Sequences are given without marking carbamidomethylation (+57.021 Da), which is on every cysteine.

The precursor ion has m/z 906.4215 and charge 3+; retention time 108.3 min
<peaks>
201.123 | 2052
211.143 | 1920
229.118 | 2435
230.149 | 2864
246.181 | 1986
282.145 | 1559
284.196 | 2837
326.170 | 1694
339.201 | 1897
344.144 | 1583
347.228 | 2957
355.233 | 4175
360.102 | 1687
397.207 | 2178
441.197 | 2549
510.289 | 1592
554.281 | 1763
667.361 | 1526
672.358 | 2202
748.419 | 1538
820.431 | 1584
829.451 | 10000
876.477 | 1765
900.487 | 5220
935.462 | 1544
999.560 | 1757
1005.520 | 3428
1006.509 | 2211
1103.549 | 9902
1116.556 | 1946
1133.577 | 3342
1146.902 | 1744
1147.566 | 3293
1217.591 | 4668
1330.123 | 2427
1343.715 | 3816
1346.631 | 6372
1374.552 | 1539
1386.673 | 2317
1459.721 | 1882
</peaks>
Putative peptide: LDLSVDDEDEDQPLQEQTNSVTKV (confidence 0.90)
Elemental formula: C112H181N29O49 | Calculated monoisotopic mass: 2716.2563 Da | Backbone bonds with an ion: 8 of 23 | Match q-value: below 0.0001 | Protein: Myosin tail domain-containing protein (LOC115593208, A0A671VLB5) | Order taken from the database: L1-D2, L3-Q12, P13-L14, T18-V21, K23-V24
Assignments:
y2 +KV: 246.181
y3 +T: 347.228
y7: 748.419
y8 +Q: 876.477
y9 +E: 1005.520
y10 +Q: 1133.577
y12 +PL: 1343.715
y12^2: 672.358
b2 +LD: 229.118
b12: 1374.552
y10-NH3: 1116.556
b5-H2O: 510.289
a2: 201.123
int(QPL): 339.201
int(DDE): 360.102

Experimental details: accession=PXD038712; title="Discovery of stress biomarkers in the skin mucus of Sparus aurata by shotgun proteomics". The sample material stems from Sparus aurata. Sample details: material: skin mucus; treatment: hypoxia. The digesting enzyme was trypsin. Measurements were performed with Q Exactive as the instrument.